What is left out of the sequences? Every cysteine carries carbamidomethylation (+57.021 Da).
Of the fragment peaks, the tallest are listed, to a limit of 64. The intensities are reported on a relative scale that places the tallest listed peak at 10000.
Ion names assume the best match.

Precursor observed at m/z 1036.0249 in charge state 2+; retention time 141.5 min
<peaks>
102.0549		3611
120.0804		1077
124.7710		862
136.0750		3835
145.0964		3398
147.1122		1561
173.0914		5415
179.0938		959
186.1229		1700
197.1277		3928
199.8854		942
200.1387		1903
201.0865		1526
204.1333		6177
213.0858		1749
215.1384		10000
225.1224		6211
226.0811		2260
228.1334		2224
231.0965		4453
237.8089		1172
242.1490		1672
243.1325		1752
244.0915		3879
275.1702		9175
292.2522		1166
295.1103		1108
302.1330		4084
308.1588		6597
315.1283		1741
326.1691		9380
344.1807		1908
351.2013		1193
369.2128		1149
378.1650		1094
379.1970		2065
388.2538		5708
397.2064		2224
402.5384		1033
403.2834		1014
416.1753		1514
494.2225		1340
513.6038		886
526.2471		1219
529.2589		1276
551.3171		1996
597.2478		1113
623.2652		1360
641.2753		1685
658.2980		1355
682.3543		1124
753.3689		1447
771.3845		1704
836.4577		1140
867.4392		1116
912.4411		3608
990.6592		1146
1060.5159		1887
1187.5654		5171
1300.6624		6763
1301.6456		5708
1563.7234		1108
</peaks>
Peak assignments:
* 147.1122 = y1 +K
* 204.1333 = y2 +G
* 275.1702 = y3 +A
* 388.2538 = y4 +L
* 551.3171 = y5 +Y
* 682.3543 = y6 +M
* 912.4411 = y8 +TE
* 1187.5654 = y10 +QF
* 1300.6624 = y11 +I
* 243.1325 = b2 +EI
* 344.1807 = b3 +T
* 658.2980 = b6 +AEN
* 771.3845 = b7 +I
* 186.1229 = y2-H2O
* 225.1224 = b2-H2O
* 326.1691 = b3-H2O
* 397.2064 = b4-H2O
* 526.2471 = b5-H2O
* 641.2753 = b6-NH3
* 753.3689 = b7-H2O
* 867.4392 = b8-NH3
* 102.0549 = a1
* 215.1384 = a2
* 145.0964 = internal-TA-CO
* 173.0914 = internal-TA
* 200.1387 = internal-NI-CO
* 201.0865 = internal-AE
* 213.0858 = internal-TE-H2O
* 226.0811 = internal-EN-H2O
* 228.1334 = internal-NI
* 231.0965 = internal-TE
* 242.1490 = internal-IQ
* 244.0915 = internal-EN
* 295.1103 = internal-MY
* 302.1330 = internal-TAE
* 315.1283 = internal-AEN
* 378.1650 = internal-FTE
* 416.1753 = internal-TAEN
* 120.0804 = imm F
* 136.0750 = imm Y
Sequence: EITAENIIQFTEMYLAGK (confidence 0.99)
Mods: none
Elemental formula: C93H147N21O30S
Monoisotopic mass: 2070.0343 Da
Mass error: +0.4 ppm
Backbone bonds with an ion: 12 of 17
Order not shown by the fragments: E1-I2, A4-N6, Q9-F10, T11-E12

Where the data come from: The sample was sourced from Brugia malayi. Conditions of this sample: material: whole worms; time: adult female; treatment: PNGase F deglycosylation in 18O water; extract: total tryptic peptides (no enrichment). Digestion was done with trypsin. Instrument and fragmentation method: Q Exactive, HCD.